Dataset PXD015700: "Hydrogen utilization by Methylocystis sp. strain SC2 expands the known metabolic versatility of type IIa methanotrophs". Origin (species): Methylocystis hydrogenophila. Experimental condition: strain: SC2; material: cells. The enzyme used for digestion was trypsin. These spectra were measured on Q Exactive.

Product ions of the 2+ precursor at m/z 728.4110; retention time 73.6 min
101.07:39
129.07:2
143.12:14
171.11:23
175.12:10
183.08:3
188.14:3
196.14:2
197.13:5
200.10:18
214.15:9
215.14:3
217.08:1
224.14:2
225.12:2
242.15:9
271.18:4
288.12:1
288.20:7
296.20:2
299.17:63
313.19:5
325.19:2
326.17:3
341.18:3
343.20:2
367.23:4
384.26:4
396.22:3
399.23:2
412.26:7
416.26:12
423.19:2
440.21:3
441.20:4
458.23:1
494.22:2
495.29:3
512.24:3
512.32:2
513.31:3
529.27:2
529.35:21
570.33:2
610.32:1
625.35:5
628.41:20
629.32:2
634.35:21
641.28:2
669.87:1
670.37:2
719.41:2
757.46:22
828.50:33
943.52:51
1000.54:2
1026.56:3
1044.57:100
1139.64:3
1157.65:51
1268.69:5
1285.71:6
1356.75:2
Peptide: VAQLTDAEVLQIR, probability 0.99
Mods: none | Formula: C63H110N18O21 | Calculated monoisotopic mass: 1454.8093 Da | Residues whose order the peaks leave open: none
Fragment assignments:
101.07:39 imm. Q
129.07:2 n/a
143.12:14 a2
171.11:23 b2
175.12:10 y1
183.08:3 n/a
188.14:3 n/a
196.14:2 n/a
197.13:5 int(LT-H2O)
200.10:18 int(AQ)
214.15:9 int(QL-CO)
215.14:3 int(LT)
217.08:1 int(TD)
224.14:2 n/a
225.12:2 n/a
242.15:9 int(QL)
271.18:4 a3
288.12:1 int(TDA)
288.20:7 y2
296.20:2 n/a
299.17:63 b3
313.19:5 int(AQL)
325.19:2 int(QLT-H2O)
326.17:3 n/a
341.18:3 n/a
343.20:2 int(QLT)
367.23:4 n/a
384.26:4 a4
396.22:3 n/a
399.23:2 y3-NH3
412.26:7 b4
416.26:12 y3
423.19:2 n/a
440.21:3 n/a
441.20:4 n/a
458.23:1 int(QLTD)
494.22:2 n/a
495.29:3 b5-H2O
512.24:3 n/a
512.32:2 y4-NH3
513.31:3 b5
529.27:2 n/a
529.35:21 y4
570.33:2 y10-H2O(2+)
610.32:1 b6-H2O
625.35:5 n/a
628.41:20 y5
629.32:2 n/a
634.35:21 y11-H2O(2+)
641.28:2 n/a
669.87:1 y12-H2O(2+)
670.37:2 y12-H2O(2+) iso1
719.41:2 parent-H2O(2+)
757.46:22 y6
828.50:33 y7
943.52:51 y8
1000.54:2 n/a
1026.56:3 y9-H2O
1044.57:100 y9
1139.64:3 y10-H2O
1157.65:51 y10
1268.69:5 y11-NH3
1285.71:6 y11
1356.75:2 y12